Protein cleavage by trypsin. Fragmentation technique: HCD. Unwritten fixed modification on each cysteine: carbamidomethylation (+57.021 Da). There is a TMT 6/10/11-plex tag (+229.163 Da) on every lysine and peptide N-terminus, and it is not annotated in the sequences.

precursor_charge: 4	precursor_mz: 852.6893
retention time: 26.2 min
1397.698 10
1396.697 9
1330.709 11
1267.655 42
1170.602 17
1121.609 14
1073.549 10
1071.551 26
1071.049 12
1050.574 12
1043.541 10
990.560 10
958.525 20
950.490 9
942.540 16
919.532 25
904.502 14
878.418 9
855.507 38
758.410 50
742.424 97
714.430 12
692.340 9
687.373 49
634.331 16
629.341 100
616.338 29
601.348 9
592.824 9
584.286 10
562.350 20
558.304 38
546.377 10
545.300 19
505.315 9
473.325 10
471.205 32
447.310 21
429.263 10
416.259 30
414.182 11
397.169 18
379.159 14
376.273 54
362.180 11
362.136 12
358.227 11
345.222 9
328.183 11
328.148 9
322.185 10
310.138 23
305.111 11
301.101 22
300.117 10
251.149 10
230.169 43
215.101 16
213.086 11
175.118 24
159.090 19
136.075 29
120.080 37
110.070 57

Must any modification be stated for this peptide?
Negative.

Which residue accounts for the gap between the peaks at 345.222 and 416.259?
The two peaks differ by 71.037; this matches alanine (A), residue mass 71.037.

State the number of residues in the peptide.
Length: 30 residues.

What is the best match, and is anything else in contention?
QAEAILSNQEYTLAHLEPPDSLAAAEAGIR [0.99]

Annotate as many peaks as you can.
- 629.341: b(4)
- 742.424: b(5)
- 110.070: imm H
- 758.410: y(8)
- 687.373: y(7)
- 230.169: intact tag
- 1267.655: y(13)
- 558.304: b(3)
- 855.507: b(6)
- 416.259: y(4)
- 616.338: y(6)
- 136.075: imm Y
- 1071.551: b(17)(2+) iso1
- 175.118: y(1)
- 310.138: internal PPD
- 958.525: y(10)
- 545.300: y(5)
- 397.169: internal PPDS
- 1170.602: y(12)
- 634.331: y(13)(2+)
- 942.540: b(7)
- 1071.049: b(17)(2+)
- 714.430: a(5)
- 213.086: internal PD
- 358.227: b(1)
- 322.185: internal LAH
- 300.117: internal PDS
- 1397.698: y(14) iso1
- 429.263: b(2)
- 1073.549: y(11)
- 251.149: internal HL
- 1396.697: y(14)
- 345.222: y(3)
- 601.348: a(4)

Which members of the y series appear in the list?
y1, y3, y4, y5, y6, y7, y8, y10, y11, y12, y13 and y14.

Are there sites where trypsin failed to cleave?
None present.